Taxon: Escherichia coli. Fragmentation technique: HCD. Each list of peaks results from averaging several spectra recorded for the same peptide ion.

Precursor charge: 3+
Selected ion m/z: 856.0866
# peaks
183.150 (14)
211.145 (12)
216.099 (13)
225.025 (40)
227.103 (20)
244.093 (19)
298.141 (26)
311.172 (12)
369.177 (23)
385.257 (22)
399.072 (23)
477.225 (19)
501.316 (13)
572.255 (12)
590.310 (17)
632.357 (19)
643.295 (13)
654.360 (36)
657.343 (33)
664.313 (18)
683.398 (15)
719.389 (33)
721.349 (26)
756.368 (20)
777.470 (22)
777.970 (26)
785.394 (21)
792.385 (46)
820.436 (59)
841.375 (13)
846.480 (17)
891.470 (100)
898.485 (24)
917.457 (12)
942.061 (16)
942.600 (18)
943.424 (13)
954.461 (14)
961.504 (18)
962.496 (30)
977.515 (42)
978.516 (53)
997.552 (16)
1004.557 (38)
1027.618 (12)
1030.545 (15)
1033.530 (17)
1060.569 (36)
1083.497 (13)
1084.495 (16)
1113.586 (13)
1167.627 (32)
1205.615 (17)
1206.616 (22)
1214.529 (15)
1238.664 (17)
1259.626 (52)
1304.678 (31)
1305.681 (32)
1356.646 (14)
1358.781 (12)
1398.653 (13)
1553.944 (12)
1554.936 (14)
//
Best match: NESQLALDGGDN(deam)LAYIATSMVNLR (99%)
Theoretical neutral mass: 2565.2381 Da; Matched intensity: 26%; Source protein: Peptide chain release factor RF3 (prfC, P0A7I4); Protein's organism: Escherichia coli
Fragment assignments:
y4: 501.316
y5: 632.357
y6: 719.389
y7: 820.436
y8: 891.470
y9: 1004.557
y10: 1167.627
y11: 1238.664
y18^2: 962.496
b2: 244.093
b5: 572.255
b6: 643.295
a2: 216.099